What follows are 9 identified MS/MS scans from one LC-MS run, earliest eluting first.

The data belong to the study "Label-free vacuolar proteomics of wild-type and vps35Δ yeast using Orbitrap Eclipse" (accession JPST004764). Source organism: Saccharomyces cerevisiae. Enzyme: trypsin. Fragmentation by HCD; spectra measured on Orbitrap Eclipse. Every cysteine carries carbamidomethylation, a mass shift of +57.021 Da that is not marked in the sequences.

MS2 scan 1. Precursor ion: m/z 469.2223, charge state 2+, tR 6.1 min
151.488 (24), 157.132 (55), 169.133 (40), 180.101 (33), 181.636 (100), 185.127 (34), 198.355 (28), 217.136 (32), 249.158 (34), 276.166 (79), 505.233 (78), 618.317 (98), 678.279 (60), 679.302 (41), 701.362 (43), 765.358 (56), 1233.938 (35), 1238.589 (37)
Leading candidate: ATM(+15.99)LNDTR
Match confidence: confident
Ions assigned:
y2	276.166
y4	505.233
y5	618.317
y6-CH4SO	701.362
y6	765.358

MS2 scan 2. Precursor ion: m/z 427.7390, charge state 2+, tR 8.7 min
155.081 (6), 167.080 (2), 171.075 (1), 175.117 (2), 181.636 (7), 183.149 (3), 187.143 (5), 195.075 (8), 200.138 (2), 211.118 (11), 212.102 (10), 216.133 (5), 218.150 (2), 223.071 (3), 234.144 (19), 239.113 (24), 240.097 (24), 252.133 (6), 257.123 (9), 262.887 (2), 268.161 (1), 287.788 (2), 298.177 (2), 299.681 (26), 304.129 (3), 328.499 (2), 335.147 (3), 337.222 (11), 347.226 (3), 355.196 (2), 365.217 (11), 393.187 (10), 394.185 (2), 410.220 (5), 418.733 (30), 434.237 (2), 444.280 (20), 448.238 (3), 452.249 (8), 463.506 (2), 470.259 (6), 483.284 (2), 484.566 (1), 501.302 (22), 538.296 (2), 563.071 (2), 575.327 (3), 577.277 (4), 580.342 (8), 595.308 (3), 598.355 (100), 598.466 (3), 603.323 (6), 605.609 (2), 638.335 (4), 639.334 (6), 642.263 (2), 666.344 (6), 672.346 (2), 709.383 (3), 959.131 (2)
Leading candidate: QQPGPLSK
Match confidence: confident
Ions assigned:
internal PG	155.081
y2-H2O	216.133
y2	234.144
b2-H2O	239.113
b2-NH3	240.097
internal PGP	252.133
b2	257.123
internal PLS	298.177
y6(2+)	299.681
y3	347.226
y7-NH3(2+)	355.196
internal PGPL	365.217
b4-H2O	393.187
p-H2O(2+)	418.733
y4	444.280
internal PGPLS	452.249
y5	501.302
y6-H2O	580.342
y6	598.355
b6-H2O	603.323
y7-NH3	709.383

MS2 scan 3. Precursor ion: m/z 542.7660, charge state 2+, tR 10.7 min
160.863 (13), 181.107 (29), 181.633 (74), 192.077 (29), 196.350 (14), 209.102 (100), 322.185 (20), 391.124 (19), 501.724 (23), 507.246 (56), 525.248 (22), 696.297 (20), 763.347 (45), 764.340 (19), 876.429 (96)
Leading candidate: AHLDDSGIEK
Match confidence: probable
Ions assigned:
a2	181.107
b2	209.102
b3	322.185
y9(2+)	507.246
b7	696.297
y7	763.347
y8	876.429

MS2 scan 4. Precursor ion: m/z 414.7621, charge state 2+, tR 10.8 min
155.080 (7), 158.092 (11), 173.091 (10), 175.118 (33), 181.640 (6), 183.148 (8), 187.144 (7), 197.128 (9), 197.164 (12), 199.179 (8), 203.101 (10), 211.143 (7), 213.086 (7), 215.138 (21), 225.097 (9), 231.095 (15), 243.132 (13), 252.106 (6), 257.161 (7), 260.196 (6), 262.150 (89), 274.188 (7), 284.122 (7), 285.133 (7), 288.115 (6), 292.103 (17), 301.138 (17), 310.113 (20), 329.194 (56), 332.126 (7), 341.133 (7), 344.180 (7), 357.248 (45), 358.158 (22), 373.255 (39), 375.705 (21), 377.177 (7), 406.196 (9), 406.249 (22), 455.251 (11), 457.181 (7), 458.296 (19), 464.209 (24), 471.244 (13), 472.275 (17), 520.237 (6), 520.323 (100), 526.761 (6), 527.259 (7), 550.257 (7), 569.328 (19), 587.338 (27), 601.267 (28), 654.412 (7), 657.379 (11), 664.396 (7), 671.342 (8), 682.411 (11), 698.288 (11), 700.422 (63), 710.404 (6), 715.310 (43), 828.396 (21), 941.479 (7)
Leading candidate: KLETPLK
Match confidence: confident
Ions assigned:
y2	260.196
internal LET	344.180
y3	357.248
p-NH3(2+)	406.249
b4-NH3	455.251
y4	458.296
b4	472.275
b5	569.328
y5	587.338
a6	654.412
b6-H2O	664.396
b6	682.411
y6	700.422
Probable second peptide in the scan: GDHFVVR, charge 2, m/z 415.22; its peaks: y1 175.118, y2 274.188, b3 310.113, y3 373.255, b4 457.181, y4 520.323, y5 657.379

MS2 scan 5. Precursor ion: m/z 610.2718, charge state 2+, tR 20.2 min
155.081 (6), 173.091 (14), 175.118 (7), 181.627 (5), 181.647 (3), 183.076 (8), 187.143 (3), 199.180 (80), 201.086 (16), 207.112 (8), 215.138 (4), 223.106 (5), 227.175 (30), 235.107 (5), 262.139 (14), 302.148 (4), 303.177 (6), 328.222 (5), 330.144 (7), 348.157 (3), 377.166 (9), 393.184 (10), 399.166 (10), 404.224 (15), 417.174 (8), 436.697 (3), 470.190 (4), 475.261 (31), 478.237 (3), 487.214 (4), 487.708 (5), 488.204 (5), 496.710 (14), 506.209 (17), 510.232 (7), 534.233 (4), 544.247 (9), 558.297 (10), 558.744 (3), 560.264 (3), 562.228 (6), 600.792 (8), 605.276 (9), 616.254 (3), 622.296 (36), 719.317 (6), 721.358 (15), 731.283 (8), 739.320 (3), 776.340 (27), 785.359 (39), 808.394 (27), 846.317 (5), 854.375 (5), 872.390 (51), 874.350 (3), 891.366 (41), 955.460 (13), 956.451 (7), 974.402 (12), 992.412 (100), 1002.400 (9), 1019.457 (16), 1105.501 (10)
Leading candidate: EAFSYM(+15.99)ATQR
Match confidence: confident
Ions assigned:
a2	173.091
y1	175.118
b2-H2O	183.076
b2	201.086
y2	303.177
b3-H2O	330.144
b3	348.157
y6(2+)	393.184
y3	404.224
b4-H2O	417.174
y7(2+)	436.697
y4	475.261
y8-CH4SO(2+)	478.237
y8(2+)	510.232
y5-CH4SO	558.297
y5	622.296
y6-CH4SO	721.358
y6	785.359
y7-CH4SO	808.394
y7-H2O	854.375
y7	872.390
y8-CH4SO	955.460
y8	1019.457
Probable second peptide in the scan: LLTDGNVEDDK, charge 2, m/z 609.79; its peaks: b2 227.175, y2 262.139, b3 328.222, y3 377.166, y4 506.209, y5 605.276, y6 719.317, y7 776.340, y8 891.366, y9 992.412, y10 1105.501

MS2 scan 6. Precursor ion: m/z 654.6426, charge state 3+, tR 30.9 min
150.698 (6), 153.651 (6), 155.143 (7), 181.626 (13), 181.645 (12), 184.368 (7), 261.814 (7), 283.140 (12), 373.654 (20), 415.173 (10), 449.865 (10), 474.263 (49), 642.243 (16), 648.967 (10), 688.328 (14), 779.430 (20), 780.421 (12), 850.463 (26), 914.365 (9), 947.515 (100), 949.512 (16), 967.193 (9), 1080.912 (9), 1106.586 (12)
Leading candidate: NGHWM(+15.99)SQGTPANYELIK
Match confidence: probable
Ions assigned:
internal PAN	283.140
y8(2+)	474.263
b5	642.243
p-NH3(3+)	648.967
internal PANYEL	688.328
y6	779.430
y7	850.463
b8	914.365
y8	947.515

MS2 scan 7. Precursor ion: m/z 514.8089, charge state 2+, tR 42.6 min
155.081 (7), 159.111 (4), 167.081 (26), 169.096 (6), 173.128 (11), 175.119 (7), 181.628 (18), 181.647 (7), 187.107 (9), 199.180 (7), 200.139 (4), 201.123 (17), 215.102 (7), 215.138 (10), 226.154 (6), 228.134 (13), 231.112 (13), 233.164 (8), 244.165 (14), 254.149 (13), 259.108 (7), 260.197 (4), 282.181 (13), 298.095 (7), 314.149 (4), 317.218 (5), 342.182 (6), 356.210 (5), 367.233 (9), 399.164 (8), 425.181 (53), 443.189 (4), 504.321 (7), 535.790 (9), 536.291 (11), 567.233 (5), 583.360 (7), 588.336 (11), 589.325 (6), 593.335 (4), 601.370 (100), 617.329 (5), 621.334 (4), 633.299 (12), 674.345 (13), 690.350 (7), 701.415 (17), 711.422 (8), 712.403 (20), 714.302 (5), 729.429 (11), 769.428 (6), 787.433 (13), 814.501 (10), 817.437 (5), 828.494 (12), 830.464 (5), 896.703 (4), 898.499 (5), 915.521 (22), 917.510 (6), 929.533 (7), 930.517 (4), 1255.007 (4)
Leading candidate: LSVQPPFIK
Match confidence: confident
Ions assigned:
a2	173.128
b2	201.123
y2	260.197
b3-H2O	282.181
internal PPF	342.182
y4	504.321
y5	601.370
y6-NH3	712.403
y6	729.429
b7	769.428
y7	828.494
y8-NH3	898.499
y8	915.521

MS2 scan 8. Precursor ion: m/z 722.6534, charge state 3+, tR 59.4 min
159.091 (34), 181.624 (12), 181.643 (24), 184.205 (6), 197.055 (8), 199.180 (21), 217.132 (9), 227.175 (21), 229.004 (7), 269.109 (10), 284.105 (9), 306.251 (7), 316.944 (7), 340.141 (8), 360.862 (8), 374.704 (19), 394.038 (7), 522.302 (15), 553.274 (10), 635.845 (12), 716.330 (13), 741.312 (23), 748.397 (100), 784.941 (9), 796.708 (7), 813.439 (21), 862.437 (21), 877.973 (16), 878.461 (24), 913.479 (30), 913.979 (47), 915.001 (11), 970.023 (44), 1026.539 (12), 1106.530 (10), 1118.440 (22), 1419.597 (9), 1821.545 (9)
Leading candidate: MHATNWFDDWNPEALYR
Match confidence: probable
Ions assigned:
immonium W	159.091
b2	269.109
b3	340.141
y6(2+)	374.704
y4	522.302
b6	741.312
y6	748.397
y7	862.437
b9	1118.440

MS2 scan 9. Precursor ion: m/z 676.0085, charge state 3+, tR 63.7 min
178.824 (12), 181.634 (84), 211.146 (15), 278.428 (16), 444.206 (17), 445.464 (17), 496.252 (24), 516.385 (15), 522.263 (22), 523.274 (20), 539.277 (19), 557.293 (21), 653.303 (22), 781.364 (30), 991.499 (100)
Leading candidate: LSGADILMSFPLQMAFER
Match confidence: probable
Ions assigned:
b5	444.206
y8(2+)	496.252
y4	522.263
b6-H2O	539.277
b6	557.293
y5	653.303
y6	781.364
y8	991.499